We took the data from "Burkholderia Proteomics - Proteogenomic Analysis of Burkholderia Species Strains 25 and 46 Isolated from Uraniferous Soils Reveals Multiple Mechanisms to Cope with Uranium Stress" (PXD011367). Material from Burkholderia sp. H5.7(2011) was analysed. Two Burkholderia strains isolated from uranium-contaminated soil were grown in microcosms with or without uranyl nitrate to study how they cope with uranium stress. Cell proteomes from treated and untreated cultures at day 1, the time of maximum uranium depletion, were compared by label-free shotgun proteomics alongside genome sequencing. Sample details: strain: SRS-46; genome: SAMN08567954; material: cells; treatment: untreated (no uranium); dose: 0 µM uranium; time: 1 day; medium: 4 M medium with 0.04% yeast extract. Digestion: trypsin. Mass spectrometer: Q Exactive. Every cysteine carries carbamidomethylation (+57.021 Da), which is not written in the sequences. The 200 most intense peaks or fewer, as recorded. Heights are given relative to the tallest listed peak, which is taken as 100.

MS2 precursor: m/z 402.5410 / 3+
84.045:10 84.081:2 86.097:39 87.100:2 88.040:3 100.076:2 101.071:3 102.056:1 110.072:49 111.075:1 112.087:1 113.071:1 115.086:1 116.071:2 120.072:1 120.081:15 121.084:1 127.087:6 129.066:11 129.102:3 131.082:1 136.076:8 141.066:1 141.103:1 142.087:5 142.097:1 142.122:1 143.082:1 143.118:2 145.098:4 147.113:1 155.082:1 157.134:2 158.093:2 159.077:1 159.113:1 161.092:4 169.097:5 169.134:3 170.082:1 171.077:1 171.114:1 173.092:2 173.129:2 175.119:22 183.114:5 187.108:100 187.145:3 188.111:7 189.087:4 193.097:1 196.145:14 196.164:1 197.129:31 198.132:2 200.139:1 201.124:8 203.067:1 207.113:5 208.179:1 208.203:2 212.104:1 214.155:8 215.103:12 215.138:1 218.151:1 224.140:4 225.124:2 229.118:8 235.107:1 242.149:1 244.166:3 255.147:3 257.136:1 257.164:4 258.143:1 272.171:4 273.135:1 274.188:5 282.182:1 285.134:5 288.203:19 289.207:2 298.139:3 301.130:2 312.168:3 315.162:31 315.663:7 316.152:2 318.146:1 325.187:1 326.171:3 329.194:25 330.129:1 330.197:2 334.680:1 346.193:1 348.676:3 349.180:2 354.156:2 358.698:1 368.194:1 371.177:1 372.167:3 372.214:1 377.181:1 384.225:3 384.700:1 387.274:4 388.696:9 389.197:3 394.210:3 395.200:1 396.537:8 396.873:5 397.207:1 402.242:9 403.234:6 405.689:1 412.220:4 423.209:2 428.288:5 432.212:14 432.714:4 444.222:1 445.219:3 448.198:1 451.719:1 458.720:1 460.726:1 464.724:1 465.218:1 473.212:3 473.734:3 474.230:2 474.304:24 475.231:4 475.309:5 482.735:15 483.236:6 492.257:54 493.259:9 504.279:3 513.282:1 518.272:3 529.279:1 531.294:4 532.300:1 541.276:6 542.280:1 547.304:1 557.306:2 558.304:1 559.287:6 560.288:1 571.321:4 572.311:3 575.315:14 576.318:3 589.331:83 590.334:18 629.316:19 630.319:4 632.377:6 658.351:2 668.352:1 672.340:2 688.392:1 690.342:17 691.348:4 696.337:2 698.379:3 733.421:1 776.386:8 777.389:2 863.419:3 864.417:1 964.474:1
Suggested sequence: QITSFHYGPR - 99%
Elemental formula: C55H80N16O15
Calculated monoisotopic mass: 1204.5989 Da
Error: +1.9 ppm
Intensity explained: 50%
Backbone bonds with an ion: 8 of 9
Residues the ladder does not order: Q1-I2
Assignments: [(175.119, "y1"), (272.171, "y2"), (329.194, "y3"), (492.257, "y4"), (629.316, "y5"), (315.162, "y5 2+"), (776.386, "y6"), (388.696, "y6 2+"), (863.419, "y7"), (432.212, "y7 2+"), (964.474, "y8"), (482.735, "y8 2+"), (242.149, "b2"), (158.093, "y1-NH3"), (255.147, "y2-NH3"), (312.168, "y3-NH3"), (475.231, "y4-NH3"), (423.209, "y7-H2O 2+"), (473.734, "y8-H2O 2+"), (224.140, "b2-H2O"), (225.124, "b2-NH3"), (325.187, "b3-H2O"), (326.171, "b3-NH3"), (412.220, "b4-H2O"), (559.287, "b5-H2O"), (348.676, "b6-H2O 2+"), (458.720, "b8-H2O 2+"), (101.071, "a1"), (214.155, "a2"), (396.537, "parent-H2O 3+"), (127.087, "internal GP-CO"), (155.082, "internal GP"), (161.092, "internal TS-CO"), (171.077, "internal TS-H2O"), (187.145, "internal IT-CO"), (189.087, "internal TS"), (197.129, "internal IT-H2O"), (207.113, "internal SF-CO"), (215.138, "internal IT"), (235.107, "internal SF"), (273.135, "internal HY-CO"), (285.134, "internal FH"), (301.130, "internal HY"), (318.146, "internal YGP"), (354.156, "internal SFH-H2O"), (372.167, "internal SFH"), (448.198, "internal FHY"), (473.212, "internal TSFH"), (84.045, "imm Q-NH3"), (86.097, "imm L/I"), (110.072, "imm H"), (112.087, "imm R-NH3"), (120.081, "imm F"), (136.076, "imm Y"), (87.100, "imm L/I 13C"), (111.075, "imm H 13C"), (121.084, "imm F 13C"), (198.132, "internal IT-H2O 13C"), (315.663, "y5 2+ 13C"), (330.197, "y3 13C"), (349.180, "b6-H2O 2+ 13C"), (389.197, "y6 2+ 13C"), (396.873, "parent-H2O 3+ 13C"), (397.207, "parent-H2O 3+ 13C2"), (432.714, "y7 2+ 13C"), (483.236, "y8 2+ 13C"), (493.259, "y4 13C"), (560.288, "b5-H2O 13C"), (630.319, "y5 13C"), (777.389, "y6 13C"), (864.417, "y7 13C")]